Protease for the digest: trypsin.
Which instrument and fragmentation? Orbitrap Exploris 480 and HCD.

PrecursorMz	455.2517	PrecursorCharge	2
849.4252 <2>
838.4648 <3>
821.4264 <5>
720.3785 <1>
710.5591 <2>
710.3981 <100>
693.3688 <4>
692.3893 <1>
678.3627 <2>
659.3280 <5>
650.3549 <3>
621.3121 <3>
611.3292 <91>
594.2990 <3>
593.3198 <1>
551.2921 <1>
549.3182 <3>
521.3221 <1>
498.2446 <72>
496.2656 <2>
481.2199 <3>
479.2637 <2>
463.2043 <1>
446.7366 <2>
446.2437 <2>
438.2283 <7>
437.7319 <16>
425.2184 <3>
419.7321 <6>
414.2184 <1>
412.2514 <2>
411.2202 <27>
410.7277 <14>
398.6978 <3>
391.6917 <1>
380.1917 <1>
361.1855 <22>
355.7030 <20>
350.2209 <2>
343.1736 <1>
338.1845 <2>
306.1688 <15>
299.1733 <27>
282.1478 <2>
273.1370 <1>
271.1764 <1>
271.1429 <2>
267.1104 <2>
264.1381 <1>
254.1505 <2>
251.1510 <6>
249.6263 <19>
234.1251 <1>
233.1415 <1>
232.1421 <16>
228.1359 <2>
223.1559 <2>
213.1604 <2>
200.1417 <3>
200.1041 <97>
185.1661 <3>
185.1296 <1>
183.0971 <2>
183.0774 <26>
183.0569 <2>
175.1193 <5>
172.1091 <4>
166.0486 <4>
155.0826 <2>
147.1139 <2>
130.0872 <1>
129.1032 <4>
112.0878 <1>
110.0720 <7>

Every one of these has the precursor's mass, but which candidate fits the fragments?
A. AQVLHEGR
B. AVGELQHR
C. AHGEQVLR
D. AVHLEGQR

A, AQVLHEGR. Matched ions (b and y): 15 for A, 4 for B, 3 for C and 3 for D.

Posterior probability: 99%
Identified fragments: imm H (110.0720); imm R-NH3 (112.0878); a2 (172.1091); y1 (175.1193); b2-NH3 (183.0774); internal VL-CO (185.1661); b2 (200.1041); internal QV-CO (200.1417); internal VL (213.1604); internal LH-CO (223.1559); internal QV (228.1359); y2 (232.1421); y4++ (249.6263); internal LH (251.1510); internal HE (267.1104); a3 (271.1764); b3-NH3 (282.1478); b3 (299.1733); y5++ (306.1688); y3-H2O (343.1736); internal VLH (350.2209); y6++ (355.7030); y3 (361.1855); y7-H2O++ (410.7277); y7-NH3++ (411.2202); y7++ (419.7321); precursor-H2O++ (446.2437); precursor-NH3++ (446.7366); internal VLHE (479.2637); y4-NH3 (481.2199); y4 (498.2446); a5 (521.3221); b5 (549.3182); y5-H2O (593.3198); y5-NH3 (594.2990); y5 (611.3292); b6 (678.3627); y6-H2O (692.3893); y6-NH3 (693.3688); y6 (710.3981); y7-NH3 (821.4264); y7 (838.4648)